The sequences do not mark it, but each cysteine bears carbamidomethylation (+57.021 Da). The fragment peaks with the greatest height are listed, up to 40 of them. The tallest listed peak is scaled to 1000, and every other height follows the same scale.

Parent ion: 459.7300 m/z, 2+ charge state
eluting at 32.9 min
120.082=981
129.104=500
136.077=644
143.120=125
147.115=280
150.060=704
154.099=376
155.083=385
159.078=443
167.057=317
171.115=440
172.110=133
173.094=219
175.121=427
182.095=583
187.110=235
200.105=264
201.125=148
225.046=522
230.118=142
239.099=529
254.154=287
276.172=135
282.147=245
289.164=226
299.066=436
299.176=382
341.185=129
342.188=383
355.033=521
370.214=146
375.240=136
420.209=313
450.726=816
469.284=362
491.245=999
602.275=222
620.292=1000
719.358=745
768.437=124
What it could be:
  QAVQ(+0.98)AMNR (99%)
Modifications: deamidation on Q4; Calculated mass: 917.4389 Da; Explained intensity: 38%; Backbone bonds with an ion: 6 of 7; Species: Homo sapiens; Residues the ladder does not order: Q1-A2
Fragment ions:
| m/z | ion |
|---|---|
| 172.110 | a2 |
| 175.121 | y1 |
| 182.095 | b2-H2O |
| 200.105 | b2 |
| 282.147 | b3-NH3 |
| 289.164 | y2 |
| 299.176 | b3 |
| 420.209 | y3 |
| 450.726 | parent-H2O++ |
| 491.245 | y4 |
| 620.292 | y5 |
| 719.358 | y6 |

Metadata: The sample was obtained from Homo sapiens. Fragmentation technique: HCD.